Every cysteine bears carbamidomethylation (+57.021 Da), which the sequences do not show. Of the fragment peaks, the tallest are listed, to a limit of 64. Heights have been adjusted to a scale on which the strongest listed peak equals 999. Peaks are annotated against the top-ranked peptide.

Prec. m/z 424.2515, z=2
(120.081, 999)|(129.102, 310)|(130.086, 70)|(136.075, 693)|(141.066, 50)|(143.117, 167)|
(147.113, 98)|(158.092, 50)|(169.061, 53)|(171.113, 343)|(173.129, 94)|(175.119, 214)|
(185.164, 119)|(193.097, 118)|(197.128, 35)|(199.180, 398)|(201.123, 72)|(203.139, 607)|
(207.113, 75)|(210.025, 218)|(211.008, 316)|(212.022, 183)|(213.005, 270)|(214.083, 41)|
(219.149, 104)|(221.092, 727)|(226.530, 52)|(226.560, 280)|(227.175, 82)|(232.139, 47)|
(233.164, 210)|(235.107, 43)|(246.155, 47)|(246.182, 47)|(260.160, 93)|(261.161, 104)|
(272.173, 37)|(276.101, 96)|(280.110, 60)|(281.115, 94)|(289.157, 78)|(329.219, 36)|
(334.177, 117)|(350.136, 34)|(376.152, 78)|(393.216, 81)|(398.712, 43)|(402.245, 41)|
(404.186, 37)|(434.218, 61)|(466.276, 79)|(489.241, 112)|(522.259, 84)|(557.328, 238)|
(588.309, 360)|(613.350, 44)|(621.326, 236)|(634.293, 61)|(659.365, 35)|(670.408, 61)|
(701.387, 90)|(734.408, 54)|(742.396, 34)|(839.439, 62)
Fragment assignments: 147.113 y1 +K, 246.182 y2 +V, 393.216 y3 +M(+15.99), 522.259 y4 +E, 621.326 y5 +V, 734.408 y6 +I, 227.175 b2 +LI, 701.387 b6, 129.102 y1-H2O, 130.086 y1-NH3, 329.219 y3-CH4SO, 557.328 y5-CH4SO, 670.408 y6-CH4SO, 199.180 a2
Best match: LIVEM(+15.99)VK (probable)
Precursor error: -0.0 ppm | Share of listed intensity explained: 19% | Cleavages seen: 6 of 6 | From protein: Amidophosphoribosyltransferase (purF, A0ABX5QTJ0) | Residues: 347-353 | Measured neutral mass: 846.488 Da | Residues the ladder does not order: none

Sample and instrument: The sample was obtained from Fervidobacterium changbaicum. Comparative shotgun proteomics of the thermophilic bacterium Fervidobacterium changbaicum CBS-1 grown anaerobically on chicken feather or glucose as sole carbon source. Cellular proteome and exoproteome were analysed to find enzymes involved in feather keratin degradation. The sample: strain: CBS-1; genome: CP026721. Protein cleavage by trypsin. These spectra were measured on Orbitrap Exploris 480.